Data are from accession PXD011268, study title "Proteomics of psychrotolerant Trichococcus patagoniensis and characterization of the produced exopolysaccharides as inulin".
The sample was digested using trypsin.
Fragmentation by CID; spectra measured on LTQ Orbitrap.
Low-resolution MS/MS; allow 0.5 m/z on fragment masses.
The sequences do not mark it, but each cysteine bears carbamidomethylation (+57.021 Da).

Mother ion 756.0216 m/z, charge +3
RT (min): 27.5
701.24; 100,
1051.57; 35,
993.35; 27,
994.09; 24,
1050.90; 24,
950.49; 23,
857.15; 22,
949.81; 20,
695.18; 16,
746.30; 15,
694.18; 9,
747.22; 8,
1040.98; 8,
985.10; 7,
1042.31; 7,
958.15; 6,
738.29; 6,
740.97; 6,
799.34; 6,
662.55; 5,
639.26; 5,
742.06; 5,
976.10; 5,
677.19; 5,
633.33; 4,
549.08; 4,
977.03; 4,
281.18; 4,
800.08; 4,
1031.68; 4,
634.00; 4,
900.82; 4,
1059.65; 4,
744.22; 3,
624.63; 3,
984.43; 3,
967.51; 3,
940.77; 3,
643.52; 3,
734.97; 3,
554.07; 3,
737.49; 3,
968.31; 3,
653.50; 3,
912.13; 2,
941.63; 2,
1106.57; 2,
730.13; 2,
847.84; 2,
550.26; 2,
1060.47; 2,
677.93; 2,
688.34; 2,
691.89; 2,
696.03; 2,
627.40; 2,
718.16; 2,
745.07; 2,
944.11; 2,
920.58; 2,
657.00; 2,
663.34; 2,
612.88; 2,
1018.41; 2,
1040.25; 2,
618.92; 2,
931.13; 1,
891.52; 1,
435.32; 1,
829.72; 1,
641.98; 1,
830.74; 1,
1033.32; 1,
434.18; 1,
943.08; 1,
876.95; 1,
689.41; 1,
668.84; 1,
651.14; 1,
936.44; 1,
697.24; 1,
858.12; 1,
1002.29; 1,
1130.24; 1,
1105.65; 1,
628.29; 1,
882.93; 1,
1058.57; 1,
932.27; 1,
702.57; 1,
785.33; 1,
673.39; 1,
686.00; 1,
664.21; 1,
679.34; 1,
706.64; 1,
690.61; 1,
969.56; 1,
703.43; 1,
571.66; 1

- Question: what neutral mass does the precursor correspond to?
  2265.043 Da, i.e. (m/z − 1.00728) × 3.

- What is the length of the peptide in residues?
  It contains 19 residues.

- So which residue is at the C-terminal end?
  Phenylalanine [F].

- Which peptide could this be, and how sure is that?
  SVKEAKPVEKQEEDDWSDF - 0.99

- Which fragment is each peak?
  281.18 = y2, 643.52 = b6, 694.18 = y17+++, 695.18 = b18-H2O+++, 701.24 = b18+++, 857.15 = b15++, 912.13 = y15++, 949.81 = b16++, 993.35 = b17++, 1042.31 = y8, 1050.90 = b18++

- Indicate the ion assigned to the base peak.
  The identity of the m/z 701.24 peak is b18+++: the first 18 residues (SVKEAKPVEKQEEDDWSD), charge 3+.